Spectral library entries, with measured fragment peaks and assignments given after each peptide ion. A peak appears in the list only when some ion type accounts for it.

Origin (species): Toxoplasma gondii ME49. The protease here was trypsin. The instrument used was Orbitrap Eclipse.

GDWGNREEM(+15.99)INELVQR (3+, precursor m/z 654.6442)
758.417 : 100 <y6>
802.403 : 82 <y13^2>
159.091 : 77 <W immonium>
644.375 : 60 <y5>
515.332 : 57 <y4>
770.402 : 50 <y13-64^2>
793.886 : 41 <y13-17^2>
402.249 : 34 <y3>
213.160 : 34 <internal-LV>
895.439 : 34 <y14^2>
871.498 : 31 <y7>
185.166 : 26 <internal-LV-28>
944.387 : 25 <b8>
1091.433 : 22 <b9>
175.119 : 21 <y1>
303.173 : 20 <y2>
772.336 : 18 <b13-17^2>
145.061 : 18 <a2>
472.691 : 17 <b8^2>
How sure: very high, 99%

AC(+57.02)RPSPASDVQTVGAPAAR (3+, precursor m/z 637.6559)
542.306 : 100 <y6>
942.413 : 97 <b9>
742.422 : 39 <y8>
641.373 : 38 <y7>
1041.483 : 37 <b10>
870.481 : 22 <y9>
471.709 : 20 <b9^2>
572.268 : 20 <b5>
414.248 : 19 <y4>
175.119 : 17 <y1>
397.217 : 12 <y4-17>
626.793 : 9 <b12-18^2>
740.344 : 8 <b7>
201.124 : 7 <internal-TV>
173.129 : 7 <internal-TV-28>
How sure: very high, 99%

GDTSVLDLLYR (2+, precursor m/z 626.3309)
792.463 : 100 <y6>
199.180 : 45 <internal-LL-28>
679.376 : 44 <y5>
891.533 : 31 <y7>
978.564 : 30 <y8>
564.353 : 28 <y4>
175.119 : 22 <y1>
227.176 : 16 <internal-LL>
343.126 : 11 <b4-18>
338.183 : 9 <y2>
451.269 : 8 <y3>
136.075 : 6 <Y immonium>
256.093 : 6 <b3-18>
1079.607 : 6 <y9>
274.104 : 5 <b3>
442.196 : 5 <b5-18>
How sure: very high, 99%

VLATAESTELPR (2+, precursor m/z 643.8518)
1074.541 : 100 <y10>
1003.504 : 61 <y9>
831.421 : 49 <y7>
213.159 : 45 <b2>
185.164 : 44 <a2>
702.379 : 33 <y6>
1056.525 : 14 <y10-18>
615.349 : 13 <y5>
272.171 : 12 <y2>
385.253 : 10 <y3>
528.769 : 10 <y10-18^2>
284.197 : 8 <b3>
813.408 : 7 <y7-18>
173.091 : 6 <internal-AT>
255.146 : 6 <y2-17>
1187.632 : 5 <y11>
514.297 : 5 <y4>
585.308 : 4 <y11-18^2>
367.236 : 4 <b4-18>
634.847 : 4 <p-18^2>
145.097 : 4 <internal-AT-28>
268.166 : 3 <internal-LAT-18>
175.118 : 3 <y1>
884.434 : 3 <b9-18>
286.174 : 3 <internal-LAT>
201.086 : 3 <internal-AE>
302.134 : 2 <internal-TAE>
217.082 : 2 <internal-ES>
185.129 : 2 <internal-LA>
157.133 : 2 <internal-LA-28>
How sure: very high, 99%

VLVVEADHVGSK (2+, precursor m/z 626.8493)
941.469 : 100 <y9>
213.160 : 90 <b2>
842.401 : 77 <y8>
1040.538 : 74 <y10>
185.165 : 61 <a2>
713.360 : 29 <y7>
312.229 : 28 <b3>
520.774 : 19 <y10^2>
527.295 : 17 <y5>
471.240 : 16 <y9^2>
824.393 : 15 <y8-18>
642.323 : 14 <y6>
171.149 : 14 <internal-VV-28>
199.144 : 11 <internal-VV>
390.236 : 9 <y4>
923.460 : 9 <y9-18>
577.317 : 8 <y11^2>
1022.530 : 7 <y10-18>
1153.619 : 6 <y11>
How sure: very high, 99%

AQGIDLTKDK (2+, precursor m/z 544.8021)
889.497 : 100 <y8>
200.103 : 33 <b2>
719.393 : 30 <y6>
500.770 : 20 <y9-17^2>
183.076 : 20 <b2-17>
86.096 : 17 <L/I immonium>
500.276 : 15 <y9-18^2>
257.125 : 15 <b3>
129.102 : 15 <y1-18>
604.367 : 12 <y5>
832.475 : 12 <y7>
491.280 : 12 <y4>
147.113 : 11 <y1>
101.071 : 9 <Q immonium>
262.140 : 8 <y2>
How sure: very high, 99%